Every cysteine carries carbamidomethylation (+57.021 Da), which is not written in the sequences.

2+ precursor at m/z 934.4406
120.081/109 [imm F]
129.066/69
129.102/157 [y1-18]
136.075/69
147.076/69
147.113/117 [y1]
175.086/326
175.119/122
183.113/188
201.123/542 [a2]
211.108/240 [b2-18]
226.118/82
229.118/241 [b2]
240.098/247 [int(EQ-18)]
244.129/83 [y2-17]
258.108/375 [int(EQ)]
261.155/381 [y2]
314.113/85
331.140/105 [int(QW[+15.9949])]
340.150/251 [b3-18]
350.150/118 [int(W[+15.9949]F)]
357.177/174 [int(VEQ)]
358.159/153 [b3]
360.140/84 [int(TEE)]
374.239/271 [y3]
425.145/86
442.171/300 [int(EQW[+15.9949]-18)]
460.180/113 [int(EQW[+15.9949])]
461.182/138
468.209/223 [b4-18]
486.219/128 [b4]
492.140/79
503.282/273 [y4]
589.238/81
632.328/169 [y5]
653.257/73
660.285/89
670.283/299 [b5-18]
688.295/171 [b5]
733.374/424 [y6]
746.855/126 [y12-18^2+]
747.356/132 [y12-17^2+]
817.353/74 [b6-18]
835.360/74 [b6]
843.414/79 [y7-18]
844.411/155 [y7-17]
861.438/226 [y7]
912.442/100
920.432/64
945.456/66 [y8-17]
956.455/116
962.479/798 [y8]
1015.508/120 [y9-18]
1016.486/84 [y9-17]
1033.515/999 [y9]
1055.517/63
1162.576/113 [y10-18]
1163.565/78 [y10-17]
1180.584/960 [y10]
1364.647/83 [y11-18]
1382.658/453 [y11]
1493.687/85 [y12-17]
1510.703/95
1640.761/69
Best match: EVEQW[+15.9949]FATQTEELNK - 90%
Modifications: oxidation on W5 | Theoretical neutral mass: 1866.8636 Da | Precursor error: +1.6 ppm | Share of listed intensity explained: 84% | Bonds covered: 13 of 14 | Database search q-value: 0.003 | Neutral mass: 1866.867 Da | Stretches of unproven order: E1-V2

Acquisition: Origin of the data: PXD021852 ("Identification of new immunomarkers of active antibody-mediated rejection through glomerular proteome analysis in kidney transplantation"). Sample from Homo sapiens. Experimental condition: material: laser-microdissected glomeruli from FFPE kidney allograft biopsy. Protein digestion was performed with trypsin. Mass spectrometer used: Orbitrap Fusion Lumos.